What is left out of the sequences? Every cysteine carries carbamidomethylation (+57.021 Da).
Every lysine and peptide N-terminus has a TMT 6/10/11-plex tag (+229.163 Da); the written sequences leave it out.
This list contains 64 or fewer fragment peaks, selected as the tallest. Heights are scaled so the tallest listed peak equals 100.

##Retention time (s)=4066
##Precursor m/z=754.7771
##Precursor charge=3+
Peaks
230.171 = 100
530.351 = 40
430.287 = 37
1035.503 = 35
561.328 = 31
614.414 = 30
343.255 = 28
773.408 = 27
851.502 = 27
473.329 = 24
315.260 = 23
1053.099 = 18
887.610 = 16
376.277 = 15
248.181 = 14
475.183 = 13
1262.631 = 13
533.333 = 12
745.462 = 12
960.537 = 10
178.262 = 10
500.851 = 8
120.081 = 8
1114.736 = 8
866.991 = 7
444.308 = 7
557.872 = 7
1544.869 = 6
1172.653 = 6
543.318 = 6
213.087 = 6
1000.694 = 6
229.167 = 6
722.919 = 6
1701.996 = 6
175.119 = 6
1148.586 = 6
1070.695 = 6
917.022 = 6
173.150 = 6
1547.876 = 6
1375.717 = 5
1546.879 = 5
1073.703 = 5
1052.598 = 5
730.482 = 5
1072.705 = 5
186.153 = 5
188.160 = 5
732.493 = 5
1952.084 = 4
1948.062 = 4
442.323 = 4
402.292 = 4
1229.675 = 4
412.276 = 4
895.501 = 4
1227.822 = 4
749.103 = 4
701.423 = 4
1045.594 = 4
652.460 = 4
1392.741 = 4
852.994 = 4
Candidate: ISMPDFDLNLKGPK (secure, 99%)
Modifications: only the fixed ones
Calculated mass: 2261.3062 Da
Error: +1.4 ppm
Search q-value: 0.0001
Interpreted peaks:
376.277: y1 +K
473.329: y2 +P
530.351: y3 +G
887.610: y4 +K
444.308: y4^2
1000.694: y5 +L
500.851: y5^2
1114.736: y6 +N
557.872: y6^2
1227.822: y7 +L
614.414: y7^2
745.462: y9^2 +FD
1701.996: y11 +PD
851.502: y11^2
917.022: y12^2 +M
960.537: y13^2 +S
343.255: b1 +I
430.287: b2 +S
561.328: b3 +M
773.408: b5 +PD
1035.503: b7 +FD
1148.586: b8 +L
1262.631: b9 +N
1375.717: b10 +L
866.991: b11^2 +K
895.501: b12^2 +G
412.276: b2-H2O
543.318: b3-H2O
315.260: a1
402.292: a2
533.333: a3
749.103: prec-NH3^3
213.087: internal-PD
475.183: internal-PDFD
120.081: F immonium
230.171: tag ion

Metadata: Derived from Cricetulus griseus. The sample: tmt channels: CHO-K1-IgG cells, CHL-YN-IgG cells, lung tissue (triplicates); fraction: 24. Digestion enzyme: trypsin. Instrument and fragmentation method: Orbitrap Fusion Lumos, HCD.